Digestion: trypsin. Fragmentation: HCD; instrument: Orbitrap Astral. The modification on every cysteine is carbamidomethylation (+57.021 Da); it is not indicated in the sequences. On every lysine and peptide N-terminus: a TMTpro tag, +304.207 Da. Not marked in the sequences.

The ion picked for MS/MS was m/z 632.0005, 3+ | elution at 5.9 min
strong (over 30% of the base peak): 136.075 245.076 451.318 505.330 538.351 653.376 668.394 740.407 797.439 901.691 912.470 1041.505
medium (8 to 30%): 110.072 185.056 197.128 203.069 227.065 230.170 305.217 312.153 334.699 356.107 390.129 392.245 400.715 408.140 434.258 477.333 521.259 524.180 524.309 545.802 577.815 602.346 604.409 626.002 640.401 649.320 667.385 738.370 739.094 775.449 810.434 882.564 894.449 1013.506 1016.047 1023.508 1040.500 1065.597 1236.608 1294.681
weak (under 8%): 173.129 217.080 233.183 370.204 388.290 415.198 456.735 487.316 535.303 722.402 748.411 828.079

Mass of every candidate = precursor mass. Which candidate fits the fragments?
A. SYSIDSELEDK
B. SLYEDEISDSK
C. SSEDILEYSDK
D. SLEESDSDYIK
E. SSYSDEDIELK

B

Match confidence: 99%
Peak annotations:
imm. Y: 136.075
int(ED-CO): 217.080
int(ED-H2O): 227.065
int(ED): 245.076
int(YED-H2O): 390.129
b1: 392.245
int(YED): 408.140
y1: 451.318
a2: 477.333
b2-H2O: 487.316
b2: 505.330
y2: 538.351
prec-H2O^3: 626.002
a3: 640.401
y3: 653.376
b3: 668.394
y4-H2O: 722.402
y4: 740.407
b4: 797.439
b5-H2O: 894.449
b5: 912.470
a6: 1013.506
b6: 1041.505